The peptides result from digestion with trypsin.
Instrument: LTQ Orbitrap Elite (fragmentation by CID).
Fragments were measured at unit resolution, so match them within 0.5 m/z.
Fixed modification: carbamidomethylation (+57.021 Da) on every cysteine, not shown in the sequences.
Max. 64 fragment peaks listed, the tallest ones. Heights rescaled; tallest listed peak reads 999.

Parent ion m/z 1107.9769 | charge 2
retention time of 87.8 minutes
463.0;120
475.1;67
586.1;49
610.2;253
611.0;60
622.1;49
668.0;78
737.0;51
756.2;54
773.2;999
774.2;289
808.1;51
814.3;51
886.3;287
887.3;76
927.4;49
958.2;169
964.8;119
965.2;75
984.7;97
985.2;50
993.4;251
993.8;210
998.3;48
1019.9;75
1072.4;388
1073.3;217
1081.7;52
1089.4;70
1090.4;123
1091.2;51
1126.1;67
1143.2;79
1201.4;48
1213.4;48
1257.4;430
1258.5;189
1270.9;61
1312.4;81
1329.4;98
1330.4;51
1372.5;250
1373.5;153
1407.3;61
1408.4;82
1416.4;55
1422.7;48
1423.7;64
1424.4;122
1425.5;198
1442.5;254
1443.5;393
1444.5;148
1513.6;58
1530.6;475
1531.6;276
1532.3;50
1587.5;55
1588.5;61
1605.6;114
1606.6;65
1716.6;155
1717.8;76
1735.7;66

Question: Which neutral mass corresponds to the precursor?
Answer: It comes to 2213.939 Da, via (m/z − 1.00728) × 2.

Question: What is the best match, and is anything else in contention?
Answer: NDGPDWSADGQWIYFNSSR [99%]

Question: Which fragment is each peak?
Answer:
- 463.0: y4
- 610.2: y5 +F
- 773.2: y6 +Y
- 886.3: y7 +I
- 1072.4: y8 +W
- 1257.4: y10 +GQ
- 1372.5: y11 +D
- 1443.5: y12 +A
- 1530.6: y13 +S
- 1716.6: y14 +W
- 964.8: y16^2 +PD
- 993.4: y17^2 +G
- 958.2: b9
- 1143.2: b11 +GQ
- 1329.4: b12 +W
- 1442.5: b13 +I
- 1605.6: b14 +Y
- 756.2: y6-17
- 1513.6: y13-17
- 668.0: b6-17
- 998.3: b10-17
- 1312.4: b12-17
- 1424.4: b13-18
- 1587.5: b14-18
- 1588.5: b14-17
- 1735.7: b15-17
- 1425.5: b13-17 or y12-18
- 611.0: y5 13C
- 774.2: y6 13C
- 887.3: y7 13C
- 1073.3: y8 13C
- 1258.5: y10 13C
- 1330.4: b12 13C
- 1373.5: y11 13C
- 1444.5: y12 13C
- 1531.6: y13 13C
- 1606.6: b14 13C
- 1717.8: y14 13C

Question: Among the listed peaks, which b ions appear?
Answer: b9, b11, b12, b13 and b14.

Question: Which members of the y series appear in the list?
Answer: y4, y5, y6, y7, y8, y10, y11, y12, y13, y14, y16 and y17.